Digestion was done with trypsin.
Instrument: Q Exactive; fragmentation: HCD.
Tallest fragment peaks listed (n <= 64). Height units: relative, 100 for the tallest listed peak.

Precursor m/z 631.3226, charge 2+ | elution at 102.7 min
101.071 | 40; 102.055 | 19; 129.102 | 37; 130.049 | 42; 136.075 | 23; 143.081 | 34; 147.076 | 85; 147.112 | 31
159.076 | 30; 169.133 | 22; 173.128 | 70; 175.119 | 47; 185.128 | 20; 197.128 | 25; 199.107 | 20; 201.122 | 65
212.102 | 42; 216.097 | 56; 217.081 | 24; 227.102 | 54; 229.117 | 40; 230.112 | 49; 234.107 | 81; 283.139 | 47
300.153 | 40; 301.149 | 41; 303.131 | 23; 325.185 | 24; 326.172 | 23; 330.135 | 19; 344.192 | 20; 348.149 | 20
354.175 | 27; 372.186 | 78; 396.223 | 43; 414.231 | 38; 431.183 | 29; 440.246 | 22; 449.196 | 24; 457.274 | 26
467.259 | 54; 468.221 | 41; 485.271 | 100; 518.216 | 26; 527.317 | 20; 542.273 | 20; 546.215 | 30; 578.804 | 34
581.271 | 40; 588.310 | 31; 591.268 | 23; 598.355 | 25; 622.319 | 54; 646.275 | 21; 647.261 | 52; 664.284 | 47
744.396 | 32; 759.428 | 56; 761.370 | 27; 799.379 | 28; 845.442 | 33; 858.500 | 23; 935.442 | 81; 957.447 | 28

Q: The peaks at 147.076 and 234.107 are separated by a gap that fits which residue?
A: For a gap of 87.031, the match is serine (S), with residue mass 87.032.

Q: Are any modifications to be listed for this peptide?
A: Negative.

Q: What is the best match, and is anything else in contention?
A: {"AASAALITNTNSQ": "secure"}

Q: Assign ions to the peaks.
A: 147.076 [y1] | 234.107 [y2] | 348.149 [y3] | 449.196 [y4] | 664.284 [y6] | 143.081 [b2] | 230.112 [b3] | 301.149 [b4] | 372.186 [b5] | 485.271 [b6] | 598.355 [b7] | 130.049 [y1-NH3] | 216.097 [y2-H2O] | 217.081 [y2-NH3] | 431.183 [y4-H2O] | 546.215 [y5-NH3] | 646.275 [y6-H2O] | 647.261 [y6-NH3] | 212.102 [b3-H2O] | 283.139 [b4-H2O] | 354.175 [b5-H2O] | 467.259 [b6-H2O] | 344.192 [a5] | 457.274 [a6] | 622.319 [precursor-H2O++] | 159.076 [int. AS] | 185.128 [int. AL] | 303.131 [int. TNS] | 101.071 [immonium Q]

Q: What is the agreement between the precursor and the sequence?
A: The theoretical m/z is 631.3228, which gives an error of -0.3 ppm.

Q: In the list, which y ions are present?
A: y1, y2, y3, y4 and y6.